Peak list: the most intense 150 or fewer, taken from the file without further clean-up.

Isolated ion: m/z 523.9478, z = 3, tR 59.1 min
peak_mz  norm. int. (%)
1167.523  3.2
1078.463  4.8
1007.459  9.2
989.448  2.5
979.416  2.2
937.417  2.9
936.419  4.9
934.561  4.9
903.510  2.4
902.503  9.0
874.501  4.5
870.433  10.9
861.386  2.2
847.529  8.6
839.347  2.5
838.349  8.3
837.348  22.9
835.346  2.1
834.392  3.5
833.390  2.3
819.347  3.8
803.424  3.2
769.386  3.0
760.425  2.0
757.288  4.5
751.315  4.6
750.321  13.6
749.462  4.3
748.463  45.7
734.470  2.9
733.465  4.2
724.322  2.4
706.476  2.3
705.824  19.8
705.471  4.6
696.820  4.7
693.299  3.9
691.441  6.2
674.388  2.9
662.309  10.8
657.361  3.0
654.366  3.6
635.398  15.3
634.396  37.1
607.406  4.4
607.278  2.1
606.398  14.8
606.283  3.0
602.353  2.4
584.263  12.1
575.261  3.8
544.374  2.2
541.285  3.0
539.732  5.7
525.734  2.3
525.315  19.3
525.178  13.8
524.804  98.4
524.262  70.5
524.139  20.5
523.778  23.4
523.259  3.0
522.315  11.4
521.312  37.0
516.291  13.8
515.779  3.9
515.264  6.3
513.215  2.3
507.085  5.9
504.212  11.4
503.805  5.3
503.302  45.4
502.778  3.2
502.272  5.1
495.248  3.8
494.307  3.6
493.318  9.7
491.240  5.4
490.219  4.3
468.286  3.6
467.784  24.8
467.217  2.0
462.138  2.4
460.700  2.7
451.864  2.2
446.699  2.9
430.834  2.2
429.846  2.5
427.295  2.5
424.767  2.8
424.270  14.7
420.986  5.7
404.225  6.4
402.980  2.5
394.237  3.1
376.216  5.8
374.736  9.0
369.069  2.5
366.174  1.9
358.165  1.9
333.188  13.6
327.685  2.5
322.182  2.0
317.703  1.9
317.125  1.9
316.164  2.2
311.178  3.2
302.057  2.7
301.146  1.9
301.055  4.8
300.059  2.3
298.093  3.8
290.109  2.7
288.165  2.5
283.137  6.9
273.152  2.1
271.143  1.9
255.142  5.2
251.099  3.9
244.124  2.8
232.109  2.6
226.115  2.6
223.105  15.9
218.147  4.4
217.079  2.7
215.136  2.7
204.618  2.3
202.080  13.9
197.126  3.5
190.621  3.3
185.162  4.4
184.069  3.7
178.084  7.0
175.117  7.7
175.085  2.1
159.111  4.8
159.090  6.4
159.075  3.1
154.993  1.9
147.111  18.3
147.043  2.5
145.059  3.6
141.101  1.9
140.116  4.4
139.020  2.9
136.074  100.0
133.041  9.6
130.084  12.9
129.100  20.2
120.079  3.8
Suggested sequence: RGPPLIVSGSDDGTAK [99%]
Modified residues: none
Monoisotopic mass: 1568.8158 Da
Precursor error: +3.6 ppm
Neutral mass: 1568.822 Da
Annotated peaks:
- y1-H2O, 129.100
- y1-NH3, 130.084
- y1, 147.111
- b4 2+, 204.618
- y2, 218.147
- b3, 311.178
- b6 2+, 317.703
- y4, 376.216
- y5, 491.240
- a5, 493.318
- b5-H2O, 503.302
- b5, 521.312
- b5 iso1, 522.315
- a6, 606.398
- a6 iso1, 607.406
- b6, 634.396
- b6 iso1, 635.398
- y7, 693.299
- a7, 705.471
- a7 iso1, 706.476
- b7, 733.465
- b7 iso1, 734.470
- y8, 750.321
- y9-H2O, 819.347
- y9, 837.348
- y9 iso1, 838.349
- y9 iso2, 839.347
- y10, 936.419
- y10 iso1, 937.417

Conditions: Sample details: organism: Nicotiana benthamiana. The digestion used trypsin. Mass spectrometer Orbitrap Exploris 480, fragmentation HCD.